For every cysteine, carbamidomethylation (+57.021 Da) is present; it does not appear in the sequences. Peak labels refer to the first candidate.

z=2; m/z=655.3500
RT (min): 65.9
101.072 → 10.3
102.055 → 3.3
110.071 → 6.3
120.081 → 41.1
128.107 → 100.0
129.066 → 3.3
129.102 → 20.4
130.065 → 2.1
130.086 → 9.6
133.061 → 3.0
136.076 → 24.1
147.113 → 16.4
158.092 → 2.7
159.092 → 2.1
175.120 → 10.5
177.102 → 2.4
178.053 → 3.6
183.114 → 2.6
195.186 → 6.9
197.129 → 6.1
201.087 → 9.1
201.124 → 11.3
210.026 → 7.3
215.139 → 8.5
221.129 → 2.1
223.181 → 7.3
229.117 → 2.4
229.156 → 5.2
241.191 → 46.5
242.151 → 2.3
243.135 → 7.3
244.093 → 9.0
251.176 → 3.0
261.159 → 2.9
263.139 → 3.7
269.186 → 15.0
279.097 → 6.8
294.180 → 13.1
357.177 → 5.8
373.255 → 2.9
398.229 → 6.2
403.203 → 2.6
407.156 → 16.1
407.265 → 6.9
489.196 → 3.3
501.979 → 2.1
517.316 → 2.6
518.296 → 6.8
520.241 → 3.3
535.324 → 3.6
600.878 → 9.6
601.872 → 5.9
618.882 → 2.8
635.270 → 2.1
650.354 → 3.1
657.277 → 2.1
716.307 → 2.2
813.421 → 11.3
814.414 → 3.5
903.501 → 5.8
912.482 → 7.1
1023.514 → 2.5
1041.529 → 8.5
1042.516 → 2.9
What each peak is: 147.11 [y1+], 294.18 [y2+], 407.27 [y3+], 535.32 [y4+], 650.35 [y5+], 813.42 [y6+], 912.48 [y7+], 1041.53 [y8+], 269.19 [b2+], 398.23 [b3+], 129.10 [y1-H2O+], 130.09 [y1-NH3+], 517.32 [y4-H2O+], 518.30 [y4-NH3+], 1023.51 [y8-H2O+], 251.18 [b2-H2O+], 128.11 [a1+], 241.19 [a2+], 201.12 [int. EV-CO], 215.14 [int. LE-CO], 229.12 [int. EV], 242.15 [int. QL], 243.14 [int. LE], 244.09 [int. DQ], 261.16 [int. LF], 263.14 [int. VY], 279.10 [int. YD], 357.18 [int. DQL], 407.16 [int. YDQ], 520.24 [int. YDQL], 101.07 [Imm-Q], 102.06 [Imm-E], 120.08 [Imm-F], 136.08 [Imm-Y]
Hits:
  [Acetyl]-LLEVYDQLFK, 90%
Calculated mass: 1308.6966 Da | Error: -8.5 ppm | Protein: Nuclear pore complex protein Nup155 (NUP155, O75694) | Organism: Homo sapiens | Order not fixed by the main ion series: L1-L2

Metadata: The sample was prepared from Homo sapiens. The sample: material: ejaculated spermatozoa. Protein digestion was performed with trypsin. Fragmentation type: HCD.